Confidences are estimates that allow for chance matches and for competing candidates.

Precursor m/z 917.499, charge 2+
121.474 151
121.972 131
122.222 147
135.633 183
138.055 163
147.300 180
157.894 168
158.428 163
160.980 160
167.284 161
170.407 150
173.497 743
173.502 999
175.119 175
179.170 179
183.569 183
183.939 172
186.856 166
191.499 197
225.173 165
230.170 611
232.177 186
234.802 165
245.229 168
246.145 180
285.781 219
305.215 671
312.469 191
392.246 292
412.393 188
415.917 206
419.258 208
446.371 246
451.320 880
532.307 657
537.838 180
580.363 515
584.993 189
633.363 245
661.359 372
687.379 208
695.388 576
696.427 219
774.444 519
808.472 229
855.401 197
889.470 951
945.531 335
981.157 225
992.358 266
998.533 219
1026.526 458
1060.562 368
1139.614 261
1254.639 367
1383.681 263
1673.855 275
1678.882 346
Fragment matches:
451.320 → y(1) +K[TMTpro]
580.363 → y(2) +E
695.388 → y(3) +D
808.472 → y(4) +I
945.531 → y(5) +H
1060.562 → y(6) +D
419.258 → b(1) +[TMTpro]-N
661.359 → b(3) +NQ
774.444 → b(4) +I
889.470 → b(5) +D
1026.526 → b(6) +H
1139.614 → b(7) +I
1254.639 → b(8) +D
1383.681 → b(9) +E
633.363 → a(3)
998.533 → a(6)
305.215 → tag ion
Top candidate: [TMTpro]-NNQIDHIDEK[TMTpro] [near certain]
Elemental formula: C66[13C]14H130N18[15N]4O26
Theoretical neutral mass: 1832.9878 Da
Backbone bonds with an ion: 8 of 9
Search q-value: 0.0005
Protein: Lumican (Lum, P51886)
Location: 75-84
Precursor neutral mass: 1832.983 Da
Order not shown by the fragments: N2-Q3

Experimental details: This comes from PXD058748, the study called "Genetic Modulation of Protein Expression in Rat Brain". Organism of origin: Rattus norvegicus. The sample: material: whole brain. The sample was digested using trypsin. Fragmentation: HCD; instrument: Orbitrap Fusion.